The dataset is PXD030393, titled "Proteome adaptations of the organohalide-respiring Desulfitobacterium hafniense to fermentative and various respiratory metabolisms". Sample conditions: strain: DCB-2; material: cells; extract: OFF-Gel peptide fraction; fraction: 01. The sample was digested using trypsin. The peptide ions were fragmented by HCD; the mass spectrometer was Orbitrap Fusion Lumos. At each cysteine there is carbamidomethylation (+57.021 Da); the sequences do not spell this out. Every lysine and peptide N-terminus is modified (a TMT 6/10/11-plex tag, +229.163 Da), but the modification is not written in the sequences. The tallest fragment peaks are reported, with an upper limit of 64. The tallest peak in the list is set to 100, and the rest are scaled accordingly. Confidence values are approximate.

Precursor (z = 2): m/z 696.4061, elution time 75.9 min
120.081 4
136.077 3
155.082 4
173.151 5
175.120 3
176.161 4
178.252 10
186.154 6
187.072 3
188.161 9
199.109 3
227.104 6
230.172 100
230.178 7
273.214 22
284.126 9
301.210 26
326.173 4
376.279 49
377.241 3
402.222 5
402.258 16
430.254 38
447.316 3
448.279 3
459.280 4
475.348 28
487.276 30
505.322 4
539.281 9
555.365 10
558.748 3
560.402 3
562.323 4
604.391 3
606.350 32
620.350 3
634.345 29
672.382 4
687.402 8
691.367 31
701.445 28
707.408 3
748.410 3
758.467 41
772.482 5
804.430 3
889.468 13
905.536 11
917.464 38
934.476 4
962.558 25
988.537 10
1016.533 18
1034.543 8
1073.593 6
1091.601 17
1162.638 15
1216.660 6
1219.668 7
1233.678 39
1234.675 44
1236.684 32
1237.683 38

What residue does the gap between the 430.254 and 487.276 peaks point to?
Between the peaks lies a gap of 57.022, matching glycine (G), for which the residue mass is 57.021.

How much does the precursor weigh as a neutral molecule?
Evaluating 2 × (m/z − 1.00728) gives 1390.798 Da.

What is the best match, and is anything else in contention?
AEGFGPEVK
ID confidence: very high, 99%

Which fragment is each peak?
F immonium (120.081); int. GP (155.082); int. EG (187.072); int. PE-CO (199.109); int. PE (227.104); intact tag (230.172); a1 (273.214); int. GPE (284.126); b1 (301.210); int. PEV (326.173); y1 (376.279); a2 (402.258); b2 (430.254); a3 (459.280); y2 (475.348); b3 (487.276); y3 (604.391); a4 (606.350); b4 (634.345); prec-H2O++ (687.402); b5 (691.367); y4 (701.445); y5 (758.467); a7 (889.468); y6 (905.536); b7 (917.464); y7 (962.558); a8 (988.537); b8 (1016.533); y8-H2O (1073.593); y8 (1091.601)